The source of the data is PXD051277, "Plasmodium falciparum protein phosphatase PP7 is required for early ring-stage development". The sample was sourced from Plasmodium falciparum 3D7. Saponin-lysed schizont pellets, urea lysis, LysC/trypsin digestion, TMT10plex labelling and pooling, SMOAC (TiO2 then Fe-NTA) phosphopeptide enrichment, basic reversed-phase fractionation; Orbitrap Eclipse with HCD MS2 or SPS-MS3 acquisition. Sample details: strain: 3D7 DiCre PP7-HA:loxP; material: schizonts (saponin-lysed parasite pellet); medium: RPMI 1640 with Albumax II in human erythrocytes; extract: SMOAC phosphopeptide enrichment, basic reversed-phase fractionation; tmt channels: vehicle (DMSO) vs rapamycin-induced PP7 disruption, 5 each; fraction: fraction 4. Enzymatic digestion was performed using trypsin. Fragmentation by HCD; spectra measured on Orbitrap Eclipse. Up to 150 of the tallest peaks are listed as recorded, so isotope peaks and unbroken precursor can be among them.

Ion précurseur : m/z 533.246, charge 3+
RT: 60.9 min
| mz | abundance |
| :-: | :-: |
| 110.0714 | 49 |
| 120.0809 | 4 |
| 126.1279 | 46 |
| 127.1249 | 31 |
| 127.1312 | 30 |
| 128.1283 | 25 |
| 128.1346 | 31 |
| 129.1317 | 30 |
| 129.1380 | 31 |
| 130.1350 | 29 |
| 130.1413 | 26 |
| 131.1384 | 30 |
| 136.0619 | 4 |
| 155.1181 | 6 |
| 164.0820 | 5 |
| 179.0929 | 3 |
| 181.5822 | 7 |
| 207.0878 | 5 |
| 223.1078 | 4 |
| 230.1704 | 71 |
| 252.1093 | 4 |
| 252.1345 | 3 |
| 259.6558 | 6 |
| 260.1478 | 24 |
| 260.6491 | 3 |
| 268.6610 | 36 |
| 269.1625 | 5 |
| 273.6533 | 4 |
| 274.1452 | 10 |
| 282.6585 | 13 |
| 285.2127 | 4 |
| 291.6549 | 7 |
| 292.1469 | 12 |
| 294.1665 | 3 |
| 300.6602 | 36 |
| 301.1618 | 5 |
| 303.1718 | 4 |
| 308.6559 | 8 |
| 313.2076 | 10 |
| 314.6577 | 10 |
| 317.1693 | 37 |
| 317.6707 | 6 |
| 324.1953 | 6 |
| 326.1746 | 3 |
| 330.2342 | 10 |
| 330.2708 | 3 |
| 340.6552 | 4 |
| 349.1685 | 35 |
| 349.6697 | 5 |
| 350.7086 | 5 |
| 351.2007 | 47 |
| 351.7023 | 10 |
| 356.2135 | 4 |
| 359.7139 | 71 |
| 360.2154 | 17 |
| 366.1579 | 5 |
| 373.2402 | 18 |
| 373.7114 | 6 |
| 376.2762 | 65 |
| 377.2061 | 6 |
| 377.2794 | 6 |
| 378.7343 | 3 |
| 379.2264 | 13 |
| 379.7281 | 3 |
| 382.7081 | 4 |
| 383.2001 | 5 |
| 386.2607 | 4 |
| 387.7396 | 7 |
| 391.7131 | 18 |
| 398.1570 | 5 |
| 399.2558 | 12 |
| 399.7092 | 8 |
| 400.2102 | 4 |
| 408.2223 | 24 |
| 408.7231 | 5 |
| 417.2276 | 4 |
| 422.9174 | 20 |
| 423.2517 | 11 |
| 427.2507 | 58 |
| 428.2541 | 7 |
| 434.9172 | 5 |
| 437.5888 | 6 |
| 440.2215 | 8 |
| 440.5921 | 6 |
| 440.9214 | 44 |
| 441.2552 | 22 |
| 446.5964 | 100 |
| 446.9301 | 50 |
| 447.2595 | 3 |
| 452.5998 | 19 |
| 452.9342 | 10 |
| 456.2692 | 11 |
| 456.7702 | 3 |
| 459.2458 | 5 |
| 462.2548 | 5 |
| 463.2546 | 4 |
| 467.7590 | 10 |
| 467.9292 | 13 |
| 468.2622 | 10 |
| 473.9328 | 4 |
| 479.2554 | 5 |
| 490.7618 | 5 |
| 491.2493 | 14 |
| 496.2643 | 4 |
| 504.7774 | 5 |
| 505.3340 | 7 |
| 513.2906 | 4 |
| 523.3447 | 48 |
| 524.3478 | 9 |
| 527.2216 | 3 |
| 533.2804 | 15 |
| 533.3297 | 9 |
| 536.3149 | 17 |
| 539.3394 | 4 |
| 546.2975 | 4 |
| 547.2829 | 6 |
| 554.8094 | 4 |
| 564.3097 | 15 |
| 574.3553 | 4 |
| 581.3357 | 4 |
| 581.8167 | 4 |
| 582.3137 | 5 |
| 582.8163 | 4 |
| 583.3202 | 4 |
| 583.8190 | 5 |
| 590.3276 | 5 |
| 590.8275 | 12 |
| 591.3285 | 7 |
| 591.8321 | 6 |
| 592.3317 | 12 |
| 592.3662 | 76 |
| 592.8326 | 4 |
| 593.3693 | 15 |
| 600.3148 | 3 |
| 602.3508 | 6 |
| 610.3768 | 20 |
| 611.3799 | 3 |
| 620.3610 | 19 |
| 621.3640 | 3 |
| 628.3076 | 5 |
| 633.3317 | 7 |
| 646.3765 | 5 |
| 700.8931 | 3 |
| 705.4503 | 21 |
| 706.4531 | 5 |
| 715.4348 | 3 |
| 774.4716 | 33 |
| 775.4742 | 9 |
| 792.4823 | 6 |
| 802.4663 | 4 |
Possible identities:
* [+229.1629]-M[+15.9949]NHS[+79.9663]LS[+79.9663]FK[+229.1629]	very strong
Molecular formula: C58[13C]8H108N14[15N]2O23P2S; Calculated monoisotopic mass: 1596.7178 Da; Share of listed intensity explained: 40%; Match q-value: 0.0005; Protein: Glutamate dehydrogenase, putative (PF3D7_0802000, Q8IAM0); Position in protein: 1200-1207; Organism: Plasmodium falciparum; Precursor neutral mass: 1596.716 Da; Order not fixed by the main ion series: L5-S6
Peak labels: y1 +K[+229.1629] 376.2762, y2 +F 523.3447, b1 +[+229.1629]-M[+15.9949] 377.2061, b2 +N 491.2493, b3 +H 628.3076, b3^2 314.6577, b4^2 +S[+79.9663] 398.1570, y2-18 505.3340, y3-98 592.3662, y4-98 705.4503, b2-64 427.2507, b3-64 564.3097, b4-98^2 349.1685, a3 600.3148, imm(H) 110.0714, imm(F) 120.0809, tag ion 230.1704, reporter 126.1279, reporter 127.1249, reporter 127.1312, reporter 128.1283, reporter 128.1346, reporter 129.1317, reporter 129.1380, reporter 130.1350, reporter 130.1413, reporter 131.1384, b4-98^2+i 349.6697, y1+i 377.2794, b2-64+i 428.2541, y2+i 524.3478, y3-98+i 593.3693, y4-98+i 706.4531